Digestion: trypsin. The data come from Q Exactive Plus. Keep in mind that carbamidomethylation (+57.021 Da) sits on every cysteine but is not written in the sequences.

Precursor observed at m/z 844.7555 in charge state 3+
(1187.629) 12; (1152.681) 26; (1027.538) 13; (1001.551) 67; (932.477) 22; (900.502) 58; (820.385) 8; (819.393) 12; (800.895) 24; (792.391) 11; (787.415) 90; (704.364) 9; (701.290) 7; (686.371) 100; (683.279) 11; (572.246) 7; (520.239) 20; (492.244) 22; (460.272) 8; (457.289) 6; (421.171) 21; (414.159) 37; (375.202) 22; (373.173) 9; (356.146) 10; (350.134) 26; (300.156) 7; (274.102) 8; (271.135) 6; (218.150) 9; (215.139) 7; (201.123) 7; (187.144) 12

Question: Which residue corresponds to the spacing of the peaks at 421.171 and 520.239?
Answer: The step is 99.068; valine (V) has residue mass 99.068 and matches it.

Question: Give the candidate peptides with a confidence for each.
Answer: FSDAVLADLPSNDWTITPEELAK
Certainty: very high

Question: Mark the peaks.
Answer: y6 686.371, y7 787.415, y9 1001.551, y8 900.502, PSND internal 414.159, b3 350.134, y14²⁺ 800.895, a5 492.244, b9 932.477, b4 421.171, b5 520.239, y10 1187.629, TI-CO internal 187.144, b8 819.393, PEE internal 356.146, SDAV internal 373.173, y2 218.150, b7 704.364, SDA internal 274.102, y4 460.272, PSNDWT internal 701.290, LAD internal 300.156, y2-NH3 201.123, TI internal 215.139

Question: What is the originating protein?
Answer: Protein DIS3 homolog (NEZAVI_LOCUS10016, A0A9P0MMG4), residues 421 to 443.

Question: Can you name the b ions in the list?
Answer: b3, b4, b5, b7, b8 and b9.

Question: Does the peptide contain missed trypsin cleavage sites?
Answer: No missed cleavages.

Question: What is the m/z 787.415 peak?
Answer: That's y7 at m/z 787.415, in other words the last 7 residues (TPEELAK), charge 1+.